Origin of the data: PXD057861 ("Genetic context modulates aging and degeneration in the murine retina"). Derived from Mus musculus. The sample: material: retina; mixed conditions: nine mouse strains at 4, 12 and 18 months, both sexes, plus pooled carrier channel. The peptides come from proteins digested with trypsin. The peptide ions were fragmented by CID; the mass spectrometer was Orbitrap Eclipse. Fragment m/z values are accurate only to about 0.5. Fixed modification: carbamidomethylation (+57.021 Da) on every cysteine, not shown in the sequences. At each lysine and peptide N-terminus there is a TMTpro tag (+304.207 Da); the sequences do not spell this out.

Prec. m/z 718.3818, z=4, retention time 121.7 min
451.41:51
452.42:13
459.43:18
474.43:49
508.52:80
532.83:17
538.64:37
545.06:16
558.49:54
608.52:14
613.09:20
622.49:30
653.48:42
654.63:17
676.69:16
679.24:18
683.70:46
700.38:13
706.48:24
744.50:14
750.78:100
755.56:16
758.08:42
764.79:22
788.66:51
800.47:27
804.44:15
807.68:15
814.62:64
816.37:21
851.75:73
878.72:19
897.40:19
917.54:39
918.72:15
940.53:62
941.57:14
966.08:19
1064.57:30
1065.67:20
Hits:
#1 FPDYLPCSVMLQPAPQDVGK, probability 99%
Molecular formula: C118[13C]14H206N26[15N]4O36S2; Calculated monoisotopic mass: 2869.5004 Da; Precursor error: -0.8 ppm; Matched intensity: 44%; Species: Mus musculus; Measured neutral mass: 2869.498 Da; Peptide ends: one end was not made by the enzyme; Order taken from the database: F1-L5, C7-V9, P13-A14, P15-V18
What each peak is:
451.41:51 = y1
452.42:13 = ?
459.43:18 = ?
474.43:49 = y6++
508.52:80 = y2
532.83:17 = ?
538.64:37 = ?
545.06:16 = ?
558.49:54 = y8++
608.52:14 = ?
613.09:20 = ?
622.49:30 = y9++
653.48:42 = ?
654.63:17 = ?
676.69:16 = ?
679.24:18 = y10++
683.70:46 = ?
700.38:13 = ?
706.48:24 = ?
744.50:14 = y11++
750.78:100 = ?
755.56:16 = ?
758.08:42 = b10++
764.79:22 = ?
788.66:51 = ?
800.47:27 = ?
804.44:15 = ?
807.68:15 = ?
814.62:64 = b11++
816.37:21 = ?
851.75:73 = ?
878.72:19 = b12++
897.40:19 = ?
917.54:39 = y14++
918.72:15 = ?
940.53:62 = b5
941.57:14 = b5 isotope
966.08:19 = y15++
1064.57:30 = ?
1065.67:20 = ?